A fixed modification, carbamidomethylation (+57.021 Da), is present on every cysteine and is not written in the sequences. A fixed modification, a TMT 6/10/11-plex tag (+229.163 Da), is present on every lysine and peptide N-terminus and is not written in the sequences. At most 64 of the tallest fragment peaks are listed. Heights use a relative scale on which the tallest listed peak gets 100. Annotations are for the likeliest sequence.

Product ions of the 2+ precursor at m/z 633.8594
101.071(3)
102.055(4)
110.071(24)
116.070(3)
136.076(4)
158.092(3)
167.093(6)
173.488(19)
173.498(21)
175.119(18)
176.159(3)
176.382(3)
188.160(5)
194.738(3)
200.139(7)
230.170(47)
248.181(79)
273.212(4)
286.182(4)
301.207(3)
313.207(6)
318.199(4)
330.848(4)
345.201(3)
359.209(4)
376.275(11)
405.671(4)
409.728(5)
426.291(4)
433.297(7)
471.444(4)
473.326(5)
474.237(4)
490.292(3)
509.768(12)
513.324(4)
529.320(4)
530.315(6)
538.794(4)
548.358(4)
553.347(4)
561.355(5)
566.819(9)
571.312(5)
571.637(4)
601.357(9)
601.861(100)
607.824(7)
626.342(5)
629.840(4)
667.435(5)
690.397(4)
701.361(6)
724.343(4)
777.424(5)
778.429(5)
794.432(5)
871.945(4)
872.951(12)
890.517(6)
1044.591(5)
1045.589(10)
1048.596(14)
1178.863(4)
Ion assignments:
* 376.275 = y1 +K
* 433.297 = y2 +G
* 561.355 = y3 +Q
* 690.397 = y4 +E
* 777.424 = y5 +S
* 890.517 = y6 +L
* 490.292 = b2 +M[+15.9949]L
* 426.291 = b2-CH4SO
* 513.324 = b3-CH4SO
* 601.861 = p-CH4SO²⁺
* 101.071 = immonium Q
* 102.055 = immonium E
* 230.170 = intact tag
* 778.429 = y5 iso1
Candidates, best first:
1) M[+15.9949]LSEQGK 0.90
Elemental formula: C48[13C]8H97N11[15N]2O17S | Precursor mass error: -1.0 ppm | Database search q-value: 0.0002 | Order taken from the database: none

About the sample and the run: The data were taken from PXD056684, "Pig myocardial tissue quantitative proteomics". Organism(s): Sus scrofa domesticus. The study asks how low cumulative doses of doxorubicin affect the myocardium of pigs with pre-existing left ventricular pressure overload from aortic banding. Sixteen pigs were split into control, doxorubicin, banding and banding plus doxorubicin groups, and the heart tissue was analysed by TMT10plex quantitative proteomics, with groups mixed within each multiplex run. Sample conditions: strain: Large White; material: myocardial tissue. The protease here was trypsin. The mass spectrometer used was Orbitrap Fusion, with HCD as the fragmentation method.